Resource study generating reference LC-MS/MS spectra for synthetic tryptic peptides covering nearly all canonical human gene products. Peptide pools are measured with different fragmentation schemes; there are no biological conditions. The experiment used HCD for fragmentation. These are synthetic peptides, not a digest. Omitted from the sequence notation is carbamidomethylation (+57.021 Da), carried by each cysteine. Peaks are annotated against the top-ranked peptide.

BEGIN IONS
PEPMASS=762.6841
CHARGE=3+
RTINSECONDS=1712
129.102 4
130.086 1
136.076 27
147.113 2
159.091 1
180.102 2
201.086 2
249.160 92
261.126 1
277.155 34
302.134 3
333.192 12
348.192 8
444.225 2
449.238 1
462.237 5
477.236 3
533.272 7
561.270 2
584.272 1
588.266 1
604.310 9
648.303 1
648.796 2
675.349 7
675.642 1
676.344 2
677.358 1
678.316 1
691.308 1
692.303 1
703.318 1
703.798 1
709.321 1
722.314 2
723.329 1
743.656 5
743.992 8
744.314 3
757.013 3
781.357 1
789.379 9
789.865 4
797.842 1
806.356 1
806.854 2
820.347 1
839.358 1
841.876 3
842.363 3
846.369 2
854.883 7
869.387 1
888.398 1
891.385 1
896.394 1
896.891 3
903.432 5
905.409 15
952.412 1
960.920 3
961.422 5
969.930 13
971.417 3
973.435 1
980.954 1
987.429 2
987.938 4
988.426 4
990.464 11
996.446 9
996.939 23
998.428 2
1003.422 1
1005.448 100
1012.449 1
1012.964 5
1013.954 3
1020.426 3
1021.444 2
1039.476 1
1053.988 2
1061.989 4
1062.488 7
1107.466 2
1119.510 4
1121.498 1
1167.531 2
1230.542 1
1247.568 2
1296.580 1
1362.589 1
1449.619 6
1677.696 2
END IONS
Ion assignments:
* 1005.448 = y18++
* 249.160 = a2+
* 277.155 = b2+
* 136.076 = imm. Y
* 996.939 = y18-NH3++
* 905.409 = y16++
* 969.930 = y17++
* 333.192 = y2+
* 990.464 = y9+
* 604.310 = y5+
* 996.446 = y18-H2O++
* 348.192 = b3+
* 675.349 = y6+
* 533.272 = y4+
* 854.883 = y15++
* 1062.488 = y19++ iso1
* 1449.619 = y13+
* 903.432 = y8+
* 961.422 = y17-NH3++
* 462.237 = y3+
* 1119.510 = y10+
* 1061.989 = y19++
* 129.102 = y1-H2O+
* 960.920 = y17-H2O++
* 757.013 = precursor-NH3+++
* 302.134 = internal AET
* 841.876 = b15++
* 477.236 = b4+
* 896.891 = y16-NH3++
* 147.113 = y1+
* 201.086 = internal AE
* 806.854 = b14++ iso1
* 1247.568 = y11+
* 648.796 = b11++
* 1167.531 = b10+
* 846.369 = y15-NH3++
* 444.225 = y3-H2O+
* 1296.580 = b11+
* 709.321 = b6+
* 159.091 = imm. W
* 1230.542 = y11-NH3+
* 1362.589 = y12+
* 691.308 = b6-H2O+
* 973.435 = y9-NH3+
* 806.356 = b14++
* 896.394 = y16-H2O++
* 449.238 = a4+
* 797.842 = b14-NH3++
* 692.303 = b12++
* 584.272 = b10++
* 130.086 = y1-NH3+
* 1039.476 = b9+
Putative peptide: YIAETMKSDQESNNAAAEWK, probability 99%
PTMs: none
Formula: C97H148N26O36S
Calculated monoisotopic mass: 2285.0270 Da
Mass error: +1.5 ppm
Backbone bonds with an ion: 18 of 19
Measured neutral mass: 2285.030 Da
Residues whose order the peaks leave open: none